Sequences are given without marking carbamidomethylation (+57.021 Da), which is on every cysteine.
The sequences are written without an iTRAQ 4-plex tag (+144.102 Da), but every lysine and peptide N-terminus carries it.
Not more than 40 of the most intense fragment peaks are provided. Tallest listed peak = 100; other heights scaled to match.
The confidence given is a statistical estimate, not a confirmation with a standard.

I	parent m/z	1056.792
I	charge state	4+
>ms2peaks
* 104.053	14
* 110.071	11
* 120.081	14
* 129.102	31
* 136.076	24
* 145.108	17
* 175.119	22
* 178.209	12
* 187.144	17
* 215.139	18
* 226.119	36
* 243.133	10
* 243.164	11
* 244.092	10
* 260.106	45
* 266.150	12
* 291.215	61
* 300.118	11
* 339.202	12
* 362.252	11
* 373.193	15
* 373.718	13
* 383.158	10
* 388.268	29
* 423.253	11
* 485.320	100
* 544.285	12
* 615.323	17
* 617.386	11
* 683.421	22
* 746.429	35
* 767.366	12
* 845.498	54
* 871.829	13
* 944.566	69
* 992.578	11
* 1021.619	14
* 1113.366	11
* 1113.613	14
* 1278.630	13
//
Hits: {"KAEEVVPPAMYQFSQYVCQQTGLEMPQLPTPPK": 0.90}
Explained intensity: 71%
Protein: MICOS complex subunit MIC13 (Micos13, Q8R404)
Species: Mus musculus
Precursor neutral mass: 4223.139 Da
Stretches of unproven order: K1-E3, P7-M25, P26-L28, P29-T30
Annotated peaks: [(104.053, "imm M"), (120.081, "imm F"), (136.076, "imm Y"), (145.108, "cleaved tag"), (215.139, "int. LE-CO"), (226.119, "int. PQ"), (243.133, "int. LE"), (243.164, "y3(2+)"), (260.106, "int. VC"), (266.150, "int. PPA"), (291.215, "y1"), (339.202, "int. PQL"), (373.718, "b4(2+)"), (388.268, "y2"), (423.253, "b5(2+)"), (485.320, "y3"), (617.386, "b3"), (683.421, "y5"), (746.429, "b4"), (845.498, "b5"), (944.566, "b6"), (1021.619, "y8")]

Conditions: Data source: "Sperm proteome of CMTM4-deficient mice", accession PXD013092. Sampled organism(s): Mus musculus. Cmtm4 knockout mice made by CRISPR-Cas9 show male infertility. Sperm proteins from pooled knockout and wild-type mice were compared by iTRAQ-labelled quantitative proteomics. Sample conditions: material: sperm; itraq mix: Cmtm4 knockout and wild type. Digestion protease: trypsin. Measured on Q Exactive.